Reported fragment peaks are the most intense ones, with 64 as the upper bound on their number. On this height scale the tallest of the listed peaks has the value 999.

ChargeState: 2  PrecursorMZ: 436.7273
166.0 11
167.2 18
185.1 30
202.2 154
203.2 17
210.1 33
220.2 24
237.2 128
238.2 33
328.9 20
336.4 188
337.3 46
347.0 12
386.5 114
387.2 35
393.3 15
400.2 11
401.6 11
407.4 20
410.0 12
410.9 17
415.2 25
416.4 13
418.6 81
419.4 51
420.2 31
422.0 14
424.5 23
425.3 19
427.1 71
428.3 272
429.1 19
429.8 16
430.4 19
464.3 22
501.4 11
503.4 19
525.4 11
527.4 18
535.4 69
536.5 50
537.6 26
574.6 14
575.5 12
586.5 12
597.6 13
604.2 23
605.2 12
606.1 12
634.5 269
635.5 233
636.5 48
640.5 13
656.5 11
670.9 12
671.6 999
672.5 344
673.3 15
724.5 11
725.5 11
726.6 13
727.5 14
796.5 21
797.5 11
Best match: SNPANLEK
ID confidence: almost certain, 99%
Modifications: none
Chemical formula: C36H61N11O14
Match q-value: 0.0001
Interpreted peaks:
185.1,b2-NH3
202.2,b2
336.4,y6 2+
671.6,y6
672.5,y6 13C

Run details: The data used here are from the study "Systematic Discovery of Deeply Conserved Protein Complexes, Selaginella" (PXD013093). The sample analysed here came from Selaginella moellendorffii. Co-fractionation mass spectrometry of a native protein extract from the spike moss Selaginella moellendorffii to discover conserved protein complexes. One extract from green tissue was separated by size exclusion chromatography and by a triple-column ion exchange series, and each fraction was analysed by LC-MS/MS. The sample: run type: fraction series; material: green tissue; extract: native protein extract, size exclusion chromatography; fraction: SEC fraction 26. For digestion, trypsin was used. Which instrument? Orbitrap Fusion Lumos. The fragment scans are low resolution (about ±0.5 m/z).